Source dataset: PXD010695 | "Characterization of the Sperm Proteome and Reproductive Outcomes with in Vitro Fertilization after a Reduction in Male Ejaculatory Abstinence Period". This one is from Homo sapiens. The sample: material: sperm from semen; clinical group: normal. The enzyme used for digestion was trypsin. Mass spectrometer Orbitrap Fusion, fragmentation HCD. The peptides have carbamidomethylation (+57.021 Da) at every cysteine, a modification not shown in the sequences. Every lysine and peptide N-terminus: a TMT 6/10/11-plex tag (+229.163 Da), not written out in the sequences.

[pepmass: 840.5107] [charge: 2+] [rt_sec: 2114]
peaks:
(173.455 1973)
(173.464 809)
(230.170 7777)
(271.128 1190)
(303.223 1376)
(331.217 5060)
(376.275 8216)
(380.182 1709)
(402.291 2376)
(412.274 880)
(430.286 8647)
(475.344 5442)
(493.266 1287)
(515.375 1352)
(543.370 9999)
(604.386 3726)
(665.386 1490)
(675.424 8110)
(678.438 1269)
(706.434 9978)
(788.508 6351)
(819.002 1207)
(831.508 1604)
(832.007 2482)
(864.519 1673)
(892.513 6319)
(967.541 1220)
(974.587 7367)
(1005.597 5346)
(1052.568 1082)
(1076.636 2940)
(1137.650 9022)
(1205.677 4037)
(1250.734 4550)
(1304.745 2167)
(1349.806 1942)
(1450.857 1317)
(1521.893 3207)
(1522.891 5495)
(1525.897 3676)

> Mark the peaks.
376.28	y1 +K
475.34	y2 +V
604.39	y3 +E
675.42	y4 +A
788.51	y5 +L
974.59	y6 +W
1137.65	y7 +Y
1250.73	y8 +I
1349.81	y9 +V
331.22	b1 +T
430.29	b2 +V
543.37	b3 +I
706.43	b4 +Y
892.51	b5 +W
1005.60	b6 +L
1076.64	b7 +A
1205.68	b8 +E
1304.75	b9 +V
412.27	b2-H2O
303.22	a1
402.29	a2
515.38	a3
678.44	a4
864.52	a5
831.51	parent-H2O^2
230.17	cleaved tag
832.01	parent-H2O^2 iso1

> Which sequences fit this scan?
TVIYWLAEVK
Assignment confidence: confident, 99%

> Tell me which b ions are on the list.
b1, b2, b3, b4, b5, b6, b7, b8 and b9.

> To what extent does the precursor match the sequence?
m/z calculated: 840.5105. Resulting error: +0.3 ppm.

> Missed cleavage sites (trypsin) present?
Missed cleavages: none.